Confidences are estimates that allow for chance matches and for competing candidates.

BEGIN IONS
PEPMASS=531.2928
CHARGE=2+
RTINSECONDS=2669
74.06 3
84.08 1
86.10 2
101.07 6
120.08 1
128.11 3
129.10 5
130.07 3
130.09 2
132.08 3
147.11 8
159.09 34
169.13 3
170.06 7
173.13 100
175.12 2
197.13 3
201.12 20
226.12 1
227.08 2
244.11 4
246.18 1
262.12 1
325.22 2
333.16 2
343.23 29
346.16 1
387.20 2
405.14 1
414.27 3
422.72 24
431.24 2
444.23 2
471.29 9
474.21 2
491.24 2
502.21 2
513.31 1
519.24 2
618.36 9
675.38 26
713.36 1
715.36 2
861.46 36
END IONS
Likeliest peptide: TVWGFGAPVK - high
PTMs: none
Chemical formula: C52H76N12O12
Calculated monoisotopic mass: 1060.5706 Da
Mass error: +0.5 ppm
Cleavages seen: 8 of 9
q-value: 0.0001
Protein's organism: Synechocystis sp.
Measured neutral mass: 1060.571 Da
Fragment assignments:
a1	74.06
imm. K-NH3	84.08
imm. F	120.08
y1-H2O	129.10
y1-NH3	130.09
y1	147.11
imm. W	159.09
internal PV-CO	169.13
a2	173.13
internal PV	197.13
b2	201.12
internal GAP	226.12
internal WG	244.11
y2	246.18
internal GFG	262.12
y3-H2O	325.22
internal GFGA	333.16
y3	343.23
b3	387.20
y4	414.27
y8-NH3²⁺	422.72
y8²⁺	431.24
b4	444.23
y5	471.29
y6	618.36
y7	675.38
y8	861.46

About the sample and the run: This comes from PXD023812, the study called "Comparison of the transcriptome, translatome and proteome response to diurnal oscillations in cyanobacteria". Sample: Synechocystis sp. PCC 6803 substr. GT-I. The sample: strain: PCC 6803 substrain GT-I; material: cells; medium: BG-11; setting: turbidostat photobioreactor, artificial day-night light regime, 7% CO2. The protein sample was treated with trypsin for digestion. Tandem mass spectra were obtained on Q Exactive HF by means of HCD fragmentation.